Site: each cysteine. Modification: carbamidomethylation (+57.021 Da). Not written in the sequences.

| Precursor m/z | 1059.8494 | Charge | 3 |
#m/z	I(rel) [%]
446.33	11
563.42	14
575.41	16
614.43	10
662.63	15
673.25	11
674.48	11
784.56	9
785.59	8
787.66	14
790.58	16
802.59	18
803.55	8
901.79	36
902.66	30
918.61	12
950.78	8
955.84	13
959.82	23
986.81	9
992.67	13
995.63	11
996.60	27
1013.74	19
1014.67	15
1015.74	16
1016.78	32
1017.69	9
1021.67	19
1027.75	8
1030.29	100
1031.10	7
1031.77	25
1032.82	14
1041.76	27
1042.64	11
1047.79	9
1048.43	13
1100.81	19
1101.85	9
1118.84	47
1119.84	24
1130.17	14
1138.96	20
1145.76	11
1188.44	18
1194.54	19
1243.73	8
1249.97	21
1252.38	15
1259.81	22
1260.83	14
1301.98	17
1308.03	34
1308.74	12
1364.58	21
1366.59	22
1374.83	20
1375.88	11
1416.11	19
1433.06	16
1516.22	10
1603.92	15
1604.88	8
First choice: LAQHLVQKLSPENDNDDDEDVQVEVAEK (firm, 99%)
Modified residues: none; Calculated monoisotopic mass: 3176.5109 Da; Intensity explained: 55%; Cleavages seen: 17 of 27; Precursor neutral mass: 3176.526 Da
What each peak is:
| m/z | ion |
|---|---|
| 446.33 | y4 |
| 563.42 | b5 |
| 575.41 | y5 |
| 662.63 | b6 |
| 673.25 | b12++ |
| 674.48 | y6 |
| 784.56 | y7-H2O |
| 787.66 | b14++ |
| 790.58 | b7 |
| 802.59 | y7 |
| 803.55 | y7 isotope |
| 901.79 | y8 |
| 918.61 | b8 |
| 950.78 | b17-H2O++ |
| 959.82 | b17++ |
| 1013.74 | b9-H2O |
| 1014.67 | b9-H2O isotope |
| 1016.78 | y9 |
| 1017.69 | y9 isotope |
| 1030.29 | y18++ |
| 1031.77 | b9 |
| 1032.82 | b9 isotope |
| 1100.81 | b10-H2O |
| 1101.85 | b10-H2O isotope |
| 1118.84 | b10 |
| 1119.84 | b10 isotope |
| 1145.76 | y10 |
| 1194.54 | y21++ |
| 1243.73 | y11-NH3 or b22-H2O++ |
| 1308.03 | y23++ |
| 1516.22 | b27++ |

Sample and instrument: Sample conditions: run type: standard; material: synthetic tryptic peptide pool. Instrument: Orbitrap Fusion ETD (fragmentation by CID). Fragment m/z values are accurate only to about 0.5. No biological sample was used; the peptides were synthesised.